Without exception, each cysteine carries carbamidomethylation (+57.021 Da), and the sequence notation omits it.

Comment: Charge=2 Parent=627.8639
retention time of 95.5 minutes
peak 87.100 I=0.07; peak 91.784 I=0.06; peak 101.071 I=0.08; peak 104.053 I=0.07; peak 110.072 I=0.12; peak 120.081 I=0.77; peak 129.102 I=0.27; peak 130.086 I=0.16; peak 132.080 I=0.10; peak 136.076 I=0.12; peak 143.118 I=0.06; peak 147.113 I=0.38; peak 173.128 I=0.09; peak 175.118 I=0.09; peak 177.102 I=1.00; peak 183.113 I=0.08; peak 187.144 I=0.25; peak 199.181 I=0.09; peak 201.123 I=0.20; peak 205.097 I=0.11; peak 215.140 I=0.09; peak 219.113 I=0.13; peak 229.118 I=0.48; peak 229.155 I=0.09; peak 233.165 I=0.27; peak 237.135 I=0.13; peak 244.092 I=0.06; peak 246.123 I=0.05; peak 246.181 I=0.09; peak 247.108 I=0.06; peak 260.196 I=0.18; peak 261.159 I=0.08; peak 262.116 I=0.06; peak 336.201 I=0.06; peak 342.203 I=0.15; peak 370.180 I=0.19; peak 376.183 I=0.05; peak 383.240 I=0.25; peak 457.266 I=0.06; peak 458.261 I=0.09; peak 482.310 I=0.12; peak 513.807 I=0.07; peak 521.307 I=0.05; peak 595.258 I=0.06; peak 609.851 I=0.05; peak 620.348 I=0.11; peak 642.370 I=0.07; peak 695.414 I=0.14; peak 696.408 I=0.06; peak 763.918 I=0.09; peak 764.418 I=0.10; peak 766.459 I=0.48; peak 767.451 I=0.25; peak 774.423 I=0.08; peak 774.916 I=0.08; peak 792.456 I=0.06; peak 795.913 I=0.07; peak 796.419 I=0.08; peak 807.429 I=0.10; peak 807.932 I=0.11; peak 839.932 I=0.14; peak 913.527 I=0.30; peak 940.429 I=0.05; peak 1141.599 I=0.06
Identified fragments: 147.113 is y1+ +K | 246.181 is y2+ +V | 383.240 is y3+ +H | 482.310 is y4+ +V | 695.414 is y6+ +NV | 766.459 is y7+ +A | 913.527 is y8+ +F | 457.266 is y8++ | 513.807 is y9++ +L | 229.118 is b2+ +LD | 342.203 is b3+ +L | 129.102 is y1-H2O+ | 130.086 is y1-NH3+ | 229.155 is y2-NH3+ | 201.123 is a2+ | 219.113 is int FA | 233.165 is int LF-CO | 237.135 is int VH | 261.159 is int LF | 336.201 is int VVH | 110.072 is immonium H | 120.081 is immonium F
Peptide: LDLFANVVHVK
How sure: 99%
Modifications: none; Calculated monoisotopic mass: 1253.7132 Da; Matched intensity: 50%; Bond coverage: 8 of 10; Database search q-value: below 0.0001; Protein: Isocitrate dehydrogenase [NAD] subunit, mitochondrial (Idh3b, Q91VA7); Position in protein: 135-145; Measured neutral mass: 1253.713 Da; Residues the ladder does not order: L1-D2, N6-V7

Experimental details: The sample analysed here came from Mus musculus. The sample: material: retina; genotype: wild type; health: healthy; time: postnatal day 38; setting: dark rearing to postnatal day 28, then cyclic light rearing for 9 days; sex: female. Digestion was done with trypsin. The fragmentation method was HCD, and the measurements were made on Q Exactive.